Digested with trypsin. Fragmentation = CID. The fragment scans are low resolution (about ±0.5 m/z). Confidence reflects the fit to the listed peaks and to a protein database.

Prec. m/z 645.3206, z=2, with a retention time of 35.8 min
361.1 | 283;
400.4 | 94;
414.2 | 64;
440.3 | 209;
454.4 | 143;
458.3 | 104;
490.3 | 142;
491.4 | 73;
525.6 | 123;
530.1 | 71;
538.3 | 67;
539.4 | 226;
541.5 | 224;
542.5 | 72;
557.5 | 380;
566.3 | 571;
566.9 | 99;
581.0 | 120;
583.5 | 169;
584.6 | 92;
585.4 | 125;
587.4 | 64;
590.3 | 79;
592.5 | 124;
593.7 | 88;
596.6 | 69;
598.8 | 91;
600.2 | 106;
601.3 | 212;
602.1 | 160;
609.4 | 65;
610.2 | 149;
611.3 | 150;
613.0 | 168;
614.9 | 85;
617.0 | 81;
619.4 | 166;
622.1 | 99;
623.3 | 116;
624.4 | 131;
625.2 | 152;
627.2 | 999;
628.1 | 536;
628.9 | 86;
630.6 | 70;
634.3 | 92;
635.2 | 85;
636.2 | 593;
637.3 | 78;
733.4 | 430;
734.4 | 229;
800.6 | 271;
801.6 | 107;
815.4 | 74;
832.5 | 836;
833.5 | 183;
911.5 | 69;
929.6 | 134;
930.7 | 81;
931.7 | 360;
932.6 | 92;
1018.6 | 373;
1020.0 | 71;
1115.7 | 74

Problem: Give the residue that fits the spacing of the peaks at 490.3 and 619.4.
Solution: The match is glutamate (E): gap 129.1, residue mass 129.0.

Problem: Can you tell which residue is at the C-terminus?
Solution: Arginine [R].

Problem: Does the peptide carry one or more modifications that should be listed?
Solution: The answer is no.

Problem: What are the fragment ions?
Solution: 440.3: b5-H2O | 458.3: b5 | 490.3: y4 | 539.4: b6-H2O | 557.5: b6 | 566.3: y10^2+ | 602.1: y11^2+ | 619.4: y5 | 636.2: prec-H2O^2+ | 733.4: y6 | 734.4: y6 isotope | 800.6: b8 | 801.6: b8 isotope | 815.4: y7-NH3 | 832.5: y7 | 833.5: y7 isotope | 911.5: b9-H2O | 929.6: b9 | 930.7: b9 isotope | 931.7: y8 | 932.6: y8 isotope | 1018.6: y9 | 1115.7: b11

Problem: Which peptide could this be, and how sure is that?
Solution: SALSVVNEEGER, near certain, 99%

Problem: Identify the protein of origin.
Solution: Beta-glucosidase (SAMN02745229_01025, A0A1M5WEZ6, Butyrivibrio fibrisolvens), residues 656 to 667.

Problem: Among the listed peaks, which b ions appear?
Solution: b5, b6, b8, b9 and b11.